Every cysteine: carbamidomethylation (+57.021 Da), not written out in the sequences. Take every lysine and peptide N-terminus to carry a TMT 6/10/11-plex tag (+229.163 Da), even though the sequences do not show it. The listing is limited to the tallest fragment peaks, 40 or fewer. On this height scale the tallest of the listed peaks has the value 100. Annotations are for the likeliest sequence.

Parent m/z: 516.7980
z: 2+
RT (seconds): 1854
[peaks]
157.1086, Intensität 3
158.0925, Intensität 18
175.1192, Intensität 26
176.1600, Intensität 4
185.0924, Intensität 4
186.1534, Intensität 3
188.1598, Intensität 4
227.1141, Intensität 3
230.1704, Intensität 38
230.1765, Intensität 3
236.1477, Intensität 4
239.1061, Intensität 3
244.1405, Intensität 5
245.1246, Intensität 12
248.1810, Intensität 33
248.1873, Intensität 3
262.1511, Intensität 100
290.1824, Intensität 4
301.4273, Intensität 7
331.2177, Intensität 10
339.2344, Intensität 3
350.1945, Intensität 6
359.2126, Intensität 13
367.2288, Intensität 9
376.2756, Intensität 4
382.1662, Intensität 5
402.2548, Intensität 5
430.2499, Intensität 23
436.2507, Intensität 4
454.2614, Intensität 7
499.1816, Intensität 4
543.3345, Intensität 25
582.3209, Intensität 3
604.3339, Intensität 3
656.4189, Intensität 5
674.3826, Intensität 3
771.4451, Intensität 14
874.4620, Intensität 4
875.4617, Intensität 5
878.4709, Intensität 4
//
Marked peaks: 175.12 y(1)+ +R | 262.15 y(2)+ +S | 674.38 y(6)+ | 359.21 b(1)+ +E | 430.25 b(2)+ +A | 543.33 b(3)+ +L | 656.42 b(4)+ +L | 771.45 b(5)+ +D | 157.11 y(1)-H2O+ | 158.09 y(1)-NH3+ | 244.14 y(2)-H2O+ | 245.12 y(2)-NH3+ | 331.22 a(1)+ | 402.25 a(2)+ | 230.17 cleaved tag
ID: EALLDSR
Match confidence: firm
Runners-up: none found
Modifications: only the fixed ones
Molecular formula: C41[13C]4H78N11[15N]O15
Monoisotopic mass: 1031.5814 Da
Precursor error: +0.0 ppm
Explained intensity: 69%
Protein match: Exportin-4 (Xpo4, Q9ESJ0)
Location: 267-273
Observed mass: 1031.581 Da

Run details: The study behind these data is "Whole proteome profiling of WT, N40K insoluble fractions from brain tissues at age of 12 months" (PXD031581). The sample derives from Mus musculus. Conditions of this sample: run type: fraction series; material: hippocampus; time: 12 months of age; extract: RIPA-insoluble fraction (8 M urea, 2% SDS); tmt mix: wild type and N40K transgenic; fraction: 32. The digestion used trypsin. Tandem mass spectra were obtained on Q Exactive HF by means of HCD fragmentation.